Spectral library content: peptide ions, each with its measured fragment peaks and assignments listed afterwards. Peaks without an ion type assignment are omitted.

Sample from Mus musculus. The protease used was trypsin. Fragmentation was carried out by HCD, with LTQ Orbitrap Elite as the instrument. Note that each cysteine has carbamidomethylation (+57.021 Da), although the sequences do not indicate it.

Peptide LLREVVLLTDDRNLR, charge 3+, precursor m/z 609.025
171.148: 63 (int(VV-28)),
175.118: 191 (y1),
199.142: 18 (int(VV)),
199.180: 121 (a2),
227.174: 27 (b2),
279.676: 378 (y4(2+)),
328.182: 16 (y5-18(2+)),
328.677: 55 (y5-17(2+)),
337.189: 999 (y5(2+)),
383.273: 20 (b3),
394.702: 21 (y6(2+)),
402.243: 29 (y3),
495.294: 49 (b4-17),
594.356: 52 (b5-17),
603.022: 76 (p-18(3+)),
603.353: 125 (p-17(3+)),
611.385: 74 (b5),
656.350: 18 (y5-17),
710.454: 172 (b6),
712.905: 17 (y12-18(2+)),
713.409: 22 (y12-18(2+) 13C),
721.903: 121 (y12(2+)),
769.429: 19 (b13(2+)),
771.372: 76 (y6-17),
791.437: 103 (y13-17(2+)),
795.538: 18 (a7),
823.539: 185 (b7),
825.974: 23 (b14(2+)),
847.979: 59 (y14-17(2+)),
872.422: 150 (y7-17),
936.628: 21 (b8),
985.498: 48 (y8-17),
1098.593: 25 (y9-17),
1152.698: 268 (b10),
1267.714: 56 (b11)
Posterior probability: 99%

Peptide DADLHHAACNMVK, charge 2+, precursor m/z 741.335
129.102: 608 (y1-18),
130.086: 202 (y1-17),
147.113: 403 (y1),
159.076: 55 (a2),
187.070: 163 (b2),
246.180: 296 (y2),
302.097: 437 (b3),
377.223: 116 (y3),
416.192: 51 (b8(2+)),
465.717: 134 (y8(2+)),
491.261: 105 (y4),
496.209: 162 (b9(2+)),
524.245: 225 (a5),
534.247: 273 (y9(2+)),
552.239: 323 (b5),
553.227: 999 (b10(2+)),
590.790: 146 (y10(2+)),
618.747: 250 (b11(2+)),
689.305: 167 (b6),
722.326: 235 (y6),
732.338: 116 (p-18(2+)),
732.828: 121 (p-17(2+)),
760.342: 174 (b7),
793.368: 533 (y7),
831.377: 137 (b8),
913.414: 53 (y8-17),
930.424: 479 (y8),
1067.490: 156 (y9),
1105.440: 250 (b10),
1236.480: 202 (b11)
Posterior probability: 99%

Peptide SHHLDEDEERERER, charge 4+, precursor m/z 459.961
157.108: 79 (y1-18),
175.119: 353 (y1),
207.087: 92 (b2-18),
223.155: 289 (int(HL-28)),
225.098: 999 (b2),
249.140: 99 (y5(3+)),
251.150: 233 (int(HL)),
286.151: 73 (y2-18),
292.155: 246 (y6(3+)),
335.169: 366 (y7(3+)),
344.146: 191 (b3-18),
362.157: 138 (b3),
366.177: 66 (int(HLD)),
373.511: 114 (y8(3+)),
403.938: 125 (y12(4+)),
404.189: 78 (y12(4+) 13C),
416.525: 263 (y9(3+)),
429.217: 97 (y6-17(2+)),
437.729: 78 (y6(2+)),
438.201: 350 (y13(4+)),
438.456: 175 (y13(4+) 13C),
454.869: 69 (y10(3+)),
492.563: 258 (y11(3+)),
492.895: 353 (y11(3+) 13C),
502.254: 258 (y7(2+)),
538.249: 801 (y12(3+)),
559.767: 80 (y8(2+)),
615.286: 112 (y9-18(2+)),
672.796: 97 (y10-18(2+)),
673.286: 240 (y10-17(2+)),
681.799: 382 (y10(2+)),
729.329: 147 (y11-18(2+)),
729.827: 159 (y11-17(2+)),
738.341: 252 (y11(2+))
Posterior probability: 99%

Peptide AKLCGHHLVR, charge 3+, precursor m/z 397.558
158.093: 66 (y1-17),
167.094: 83 (int(GH-28)),
175.119: 626 (y1),
183.113: 133 (b2-17),
195.088: 91 (int(GH)),
200.140: 215 (b2),
223.156: 79 (int(HL-28)),
246.128: 74 (int(LC-28)),
251.151: 115 (int(HL)),
262.669: 554 (y4(2+)),
274.123: 158 (int(LC)),
274.188: 361 (y2),
295.214: 67 (b3-18),
313.225: 70 (b3),
331.199: 339 (y5(2+)),
355.120: 136 (int(CGH)),
359.710: 226 (y6(2+)),
373.879: 191 (y9(3+)),
387.272: 813 (y3),
431.214: 226 (y7-17(2+)),
439.725: 970 (y7(2+)),
468.201: 92 (int(LCGH)),
492.178: 43 (int(CGHH)),
496.268: 872 (y8(2+)),
507.308: 49 (y4-17),
524.331: 999 (y4),
560.319: 100 (y9(2+)),
661.390: 212 (y5),
667.331: 98 (b6),
718.415: 663 (y6),
878.443: 287 (y7)
Posterior probability: 99%

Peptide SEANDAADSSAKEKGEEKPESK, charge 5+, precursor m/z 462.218
129.103: 891 (y1-18),
130.087: 117 (y1-17),
141.066: 356 (int(SA-18)),
143.082: 70 (int(AA)),
147.113: 162 (y1),
157.061: 85 (int(SS-18)),
159.077: 366 (int(SA)),
175.072: 231 (int(SS)),
185.056: 63 (int(DS-18)),
186.088: 197 (int(AN)),
187.072: 483 (int(DA)),
189.087: 897 (a2),
199.109: 69 (int(PE-28)),
200.140: 68 (int(AK)),
203.067: 110 (int(DS)),
216.135: 122 (y2-18),
217.082: 967 (b2),
227.103: 123 (int(PE)),
230.078: 160 (int(ND)),
234.145: 844 (y2),
258.109: 64 (int(DAA)),
288.119: 267 (b3),
297.121: 70 (int(EAN-18)),
301.115: 497 (int(AND)),
314.135: 79 (int(PES)),
315.133: 63 (int(EAN)),
350.187: 95 (y6-18(2+)),
402.161: 180 (b4),
416.215: 63 (int(SAKE)),
442.231: 87 (y4-18),
452.227: 121 (y8(2+)),
453.908: 83 (y12(3+)),
460.240: 596 (y4),
482.920: 261 (y13(3+)),
499.178: 150 (b5-18),
500.167: 122 (b5-17),
511.931: 694 (y14(3+)),
516.269: 123 (y9(2+)),
517.190: 999 (b5),
550.273: 823 (y15(3+)),
570.216: 83 (b6-18),
571.200: 99 (b6-17),
571.789: 72 (y10-18(2+)),
573.952: 874 (y16(3+)),
580.799: 83 (y10(2+)),
581.297: 86 (y10(2+) 13C),
588.227: 154 (b6),
588.335: 128 (y5),
597.631: 162 (y17(3+)),
635.973: 132 (y18(3+)),
644.842: 198 (y11(2+)),
680.363: 235 (y12(2+)),
714.873: 67 (y13-18(2+)),
717.380: 115 (y6),
723.875: 294 (y13(2+)),
758.386: 98 (y14-18(2+)),
767.392: 421 (y14(2+)),
815.906: 83 (y15-18(2+)),
824.907: 302 (y15(2+)),
860.426: 147 (y16(2+)),
903.443: 187 (y8),
1031.542: 68 (y9),
1160.582: 83 (y10)
Posterior probability: 99%